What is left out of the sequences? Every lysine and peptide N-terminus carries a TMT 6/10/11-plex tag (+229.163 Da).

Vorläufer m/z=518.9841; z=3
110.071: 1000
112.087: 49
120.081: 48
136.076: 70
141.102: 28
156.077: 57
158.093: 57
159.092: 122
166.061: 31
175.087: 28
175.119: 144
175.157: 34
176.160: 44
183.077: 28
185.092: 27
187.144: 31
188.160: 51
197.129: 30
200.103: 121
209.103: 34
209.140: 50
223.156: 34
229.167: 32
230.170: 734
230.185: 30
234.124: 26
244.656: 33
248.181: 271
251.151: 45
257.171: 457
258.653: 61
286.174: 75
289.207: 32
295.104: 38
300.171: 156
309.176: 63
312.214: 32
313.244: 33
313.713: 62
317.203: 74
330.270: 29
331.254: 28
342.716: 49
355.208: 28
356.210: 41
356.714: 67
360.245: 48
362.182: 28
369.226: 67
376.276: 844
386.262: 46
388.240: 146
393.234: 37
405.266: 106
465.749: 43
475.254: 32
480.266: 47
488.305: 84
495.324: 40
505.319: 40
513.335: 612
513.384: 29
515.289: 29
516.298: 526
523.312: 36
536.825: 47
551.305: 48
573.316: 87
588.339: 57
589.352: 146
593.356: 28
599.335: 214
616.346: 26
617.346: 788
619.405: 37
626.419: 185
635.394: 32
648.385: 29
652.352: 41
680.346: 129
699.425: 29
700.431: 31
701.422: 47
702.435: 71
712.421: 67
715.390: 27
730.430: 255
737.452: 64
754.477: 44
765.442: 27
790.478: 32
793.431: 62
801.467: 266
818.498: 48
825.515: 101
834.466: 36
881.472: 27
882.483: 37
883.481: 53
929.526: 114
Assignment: SAQTIAQLHK - 99%
Modified residues: only the fixed ones
Precursor error: +0.6 ppm
Intensity explained: 68%
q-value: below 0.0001
Taxon: Homo sapiens
Measured neutral mass: 1553.930 Da
Residues the ladder does not order: none
Fragment annotation: y1 = 376.276 | y2 = 513.335 | y2^2+ = 257.171 | y3 = 626.419 | y3^2+ = 313.713 | y4 = 754.477 | y5 = 825.515 | b1 = 317.203 | b2 = 388.240 | b3 = 516.298 | b4 = 617.346 | b5 = 730.430 | b6 = 801.467 | b7 = 929.526 | y2-18 = 495.324 | y4-17 = 737.452 | y4-17^2+ = 369.226 | b4-18 = 599.335 | b5-18 = 712.421 | a1 = 289.207 | a2 = 360.245 | a3 = 488.305 | a4 = 589.352 | a5 = 702.435 | int(AQ) = 200.103 | int(LH-28) = 223.156 | int(LH) = 251.151 | int(TIA) = 286.174 | immonium H = 110.071 | cleaved tag = 230.170

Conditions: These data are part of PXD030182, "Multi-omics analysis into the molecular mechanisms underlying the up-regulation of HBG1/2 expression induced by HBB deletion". Species: Homo sapiens. FASP trypsin digestion, 6-plex TMT labelling, HPLC peptide fractionation, TiO2 phosphopeptide enrichment; nano-LC (EASY-nLC 1000) C18 gradient with formic acid/acetonitrile, Orbitrap Exploris 480, DDA top-15 HCD. The sample: strain: HUDEP2; material: cells; mixed conditions: wild type and HBB knockout. The digest was prepared with trypsin. Fragmentation was done with HCD.